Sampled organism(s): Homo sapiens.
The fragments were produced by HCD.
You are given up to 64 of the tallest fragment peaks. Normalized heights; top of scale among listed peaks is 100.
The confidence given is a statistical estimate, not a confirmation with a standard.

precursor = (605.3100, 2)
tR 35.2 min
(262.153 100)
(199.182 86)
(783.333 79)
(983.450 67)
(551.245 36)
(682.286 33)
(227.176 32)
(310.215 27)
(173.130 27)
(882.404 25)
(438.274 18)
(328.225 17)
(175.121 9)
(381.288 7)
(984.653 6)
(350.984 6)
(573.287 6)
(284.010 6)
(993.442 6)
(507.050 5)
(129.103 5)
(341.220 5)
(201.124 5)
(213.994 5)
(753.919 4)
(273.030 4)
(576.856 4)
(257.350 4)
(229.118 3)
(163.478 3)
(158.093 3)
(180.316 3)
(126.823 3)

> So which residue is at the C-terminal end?
The residue is arginine (R).

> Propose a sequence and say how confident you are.
LITVTMSSDSR
Chance of being right: 0.90

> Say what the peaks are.
- 158.09: y1-NH3+
- 173.13: int(TV-CO)
- 175.12: y1+
- 199.18: a2+
- 201.12: int(TV)
- 227.18: b2+
- 262.15: y2+
- 310.22: b3-H2O+
- 328.23: b3+
- 551.25: y5+
- 682.29: y6+
- 783.33: y7+
- 882.40: y8+
- 983.45: y9+

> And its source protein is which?
Pyruvate dehydrogenase protein X component, mitochondrial (PDHX, O00330), residues 466 to 476.